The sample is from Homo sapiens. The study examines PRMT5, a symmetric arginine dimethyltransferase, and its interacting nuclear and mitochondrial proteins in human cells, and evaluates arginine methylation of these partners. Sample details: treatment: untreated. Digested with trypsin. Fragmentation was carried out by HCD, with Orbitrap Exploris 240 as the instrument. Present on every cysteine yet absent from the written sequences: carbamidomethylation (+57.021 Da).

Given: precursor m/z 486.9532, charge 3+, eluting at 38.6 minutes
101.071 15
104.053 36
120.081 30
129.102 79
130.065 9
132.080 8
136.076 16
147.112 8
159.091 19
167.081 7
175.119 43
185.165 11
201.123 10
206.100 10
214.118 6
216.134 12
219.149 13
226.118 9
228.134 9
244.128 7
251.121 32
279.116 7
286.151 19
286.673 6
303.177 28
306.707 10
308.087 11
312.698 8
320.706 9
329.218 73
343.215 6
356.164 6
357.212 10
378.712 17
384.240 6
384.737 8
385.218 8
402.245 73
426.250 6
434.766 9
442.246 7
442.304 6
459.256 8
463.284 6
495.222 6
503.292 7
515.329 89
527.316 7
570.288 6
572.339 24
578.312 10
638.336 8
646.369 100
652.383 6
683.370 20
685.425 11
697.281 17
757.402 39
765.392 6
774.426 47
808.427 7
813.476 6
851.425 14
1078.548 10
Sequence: SKKDLIQMLVQR (0.99)
Molecular formula: C63H115N19O18S | Cleavages seen: 9 of 11 | From protein: DNA topoisomerase 2-beta (TOP2B, Q02880) | Protein positions: 1090-1101 | Residues whose order the peaks leave open: S1-K2, K3-D4
Interpreted peaks:
y5: 646.369
y4: 515.329
y3: 402.245
y6: 774.426
y1: 175.119
y6-NH3: 757.402
Imm-M: 104.053
y2: 303.177
b5: 572.339
y2-NH3: 286.151
Imm-Q: 101.071
b2: 216.134
b6: 685.425
int. KDL: 357.212
int. VQ: 228.134
y3-NH3: 385.218
b4: 459.256
int. KD: 244.128
b6(2+): 343.215
b5(2+): 286.673
b7: 813.476